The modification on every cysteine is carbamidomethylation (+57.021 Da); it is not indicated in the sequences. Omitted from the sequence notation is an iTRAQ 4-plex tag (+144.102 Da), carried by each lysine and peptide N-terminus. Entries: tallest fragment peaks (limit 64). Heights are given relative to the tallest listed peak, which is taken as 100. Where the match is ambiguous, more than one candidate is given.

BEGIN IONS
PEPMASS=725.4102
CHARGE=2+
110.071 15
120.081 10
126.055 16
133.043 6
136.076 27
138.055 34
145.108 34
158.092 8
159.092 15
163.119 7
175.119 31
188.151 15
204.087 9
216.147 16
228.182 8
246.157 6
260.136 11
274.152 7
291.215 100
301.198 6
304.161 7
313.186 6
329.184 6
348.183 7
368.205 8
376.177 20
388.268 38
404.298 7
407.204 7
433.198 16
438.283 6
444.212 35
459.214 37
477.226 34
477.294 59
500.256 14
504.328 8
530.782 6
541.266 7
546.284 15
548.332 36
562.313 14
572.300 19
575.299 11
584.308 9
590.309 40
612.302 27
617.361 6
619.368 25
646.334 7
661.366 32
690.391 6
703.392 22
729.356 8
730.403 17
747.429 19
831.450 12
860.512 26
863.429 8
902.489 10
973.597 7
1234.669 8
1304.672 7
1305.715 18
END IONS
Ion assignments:
291.215 → y1 +K
477.294 → y2 +W
548.332 → y3 +A
619.368 → y4 +A
747.429 → y5 +Q
860.512 → y6 +I
973.597 → y7 +I
1234.669 → y9 +CT
216.147 → b1 +A
376.177 → b2 +C
477.226 → b3 +T
590.309 → b4 +I
703.392 → b5 +I
831.450 → b6 +Q
902.489 → b7 +A
730.403 → y5-NH3
459.214 → b3-H2O
572.300 → b4-H2O
188.151 → a1
348.183 → a2
562.313 → a4
313.186 → internal-IQA
133.043 → immonium C(cam)
159.092 → immonium W
145.108 → tag ion
Putative peptide: ACTIIQAAWK
Confidence in the match: 99%
Also possible: none close
PTMs: only the fixed ones | Chemical formula: C60[13C]6H108N16[15N]2O16S | Cleavages seen: 9 of 9 | Neutral mass: 1448.806 Da | Residues the ladder does not order: none

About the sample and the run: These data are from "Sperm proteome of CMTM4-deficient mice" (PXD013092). The sample was taken from Mus musculus. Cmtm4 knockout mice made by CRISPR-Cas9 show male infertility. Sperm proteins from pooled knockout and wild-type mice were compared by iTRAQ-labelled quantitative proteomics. Conditions of this sample: material: sperm; itraq mix: Cmtm4 knockout and wild type. Enzymatic digestion was performed using trypsin. Spectra were acquired on Q Exactive.